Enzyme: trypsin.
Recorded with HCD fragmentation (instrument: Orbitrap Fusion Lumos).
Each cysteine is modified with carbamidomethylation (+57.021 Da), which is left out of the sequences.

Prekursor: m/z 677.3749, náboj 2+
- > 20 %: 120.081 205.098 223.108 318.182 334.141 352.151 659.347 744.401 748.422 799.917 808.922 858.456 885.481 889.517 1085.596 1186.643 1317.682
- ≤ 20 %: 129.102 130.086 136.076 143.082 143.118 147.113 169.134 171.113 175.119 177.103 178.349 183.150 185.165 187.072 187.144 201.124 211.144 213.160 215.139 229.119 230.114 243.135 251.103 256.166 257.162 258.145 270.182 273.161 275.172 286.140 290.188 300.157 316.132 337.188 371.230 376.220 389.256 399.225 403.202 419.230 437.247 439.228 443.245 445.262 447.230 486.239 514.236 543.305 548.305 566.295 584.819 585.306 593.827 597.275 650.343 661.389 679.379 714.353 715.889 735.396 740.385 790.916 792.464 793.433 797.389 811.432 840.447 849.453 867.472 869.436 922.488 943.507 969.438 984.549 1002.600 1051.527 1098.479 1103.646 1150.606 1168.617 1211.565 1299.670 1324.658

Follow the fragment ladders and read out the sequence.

A neutral mass of 1352.735 Da follows from the precursor at m/z 677.3749 with charge 2+.

y series read C-terminus first; origin at water plus a proton (19.018):
y1 175.119: +156.101 = R
y3 437.247: +262.128 = possibly V + Y (order not shown)
y4 566.295: +129.048 = E
y5 679.379: +113.084 = L/I
y6 792.464: +113.085 = L/I
y7 889.517: +97.053 = P
y8 1002.600: +113.083 = L/I
y9 1103.646: +101.046 = T
Last y ion to whole peptide (MH+): 250.10 = possibly S + Y (order not shown)

b-ion series, N-terminus onward, starting at 1.007 (a proton):
b2 251.103: +250.096 = possibly S + Y (order not shown)
b3 352.151: +101.048 = T

From these steps alone: {250.096}TLPLLE{262.128}R. Leu and Ile weigh the same, so both are written L.

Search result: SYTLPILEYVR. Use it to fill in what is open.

250.096 Da is SY, whose residues add up to 250.095.
262.128 Da is YV, whose residues add up to 262.132.
The peptide's calculated mass is 1352.734 Da.

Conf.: 0.99
Peak annotations: y_1 (175.119), y_3 (437.247), y_4 (566.295), y_5 (679.379), y_6 (792.464), y_7 (889.517), y_7 2+ (445.262), y_8 (1002.600), y_9 (1103.646), b_2 (251.103), b_3 (352.151), y_2-NH3 (257.162), b_3-H2O (334.141), a_2 (223.108), imm. Y (136.076)